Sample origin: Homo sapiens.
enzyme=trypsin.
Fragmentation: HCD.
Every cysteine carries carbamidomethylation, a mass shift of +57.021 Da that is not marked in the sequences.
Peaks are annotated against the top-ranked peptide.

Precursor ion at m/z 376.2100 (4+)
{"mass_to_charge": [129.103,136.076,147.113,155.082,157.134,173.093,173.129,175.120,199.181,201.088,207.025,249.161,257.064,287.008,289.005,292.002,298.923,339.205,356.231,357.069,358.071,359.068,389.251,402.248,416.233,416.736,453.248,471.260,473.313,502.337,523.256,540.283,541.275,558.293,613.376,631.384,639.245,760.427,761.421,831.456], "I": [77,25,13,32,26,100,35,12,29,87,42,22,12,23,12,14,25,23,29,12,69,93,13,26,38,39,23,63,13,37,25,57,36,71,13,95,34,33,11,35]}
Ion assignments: y1 +K (147.113), y3 +NK (389.251), y4 +L (502.337), y5 +E (631.384), y6 +E (760.427), y7 +A (831.456), y7++ (416.233), b3 +KLN (356.231), b4 +D (471.260), b5 +S (558.293), y1-H2O (129.103), y5-H2O (613.376), b3-NH3 (339.205), b4-H2O (453.248), b5-H2O (540.283), b5-NH3 (541.275), y7++ isotope (416.736)
Sequences that fit:
- KLNDSIAEELNKK, very likely, 90%
PTMs: none | Chemical formula: C64H112N18O23 | Mass error: -2.6 ppm | Explained intensity: 47% | Bond coverage: 9 of 12 | From protein: DNA-directed RNA polymerase III subunit RPC8 (POLR3H, Q9Y535) | Position in protein: 21-33 | Species: Homo sapiens | Measured neutral mass: 1500.811 Da | Order not shown by the fragments: K1-N3, N11-K12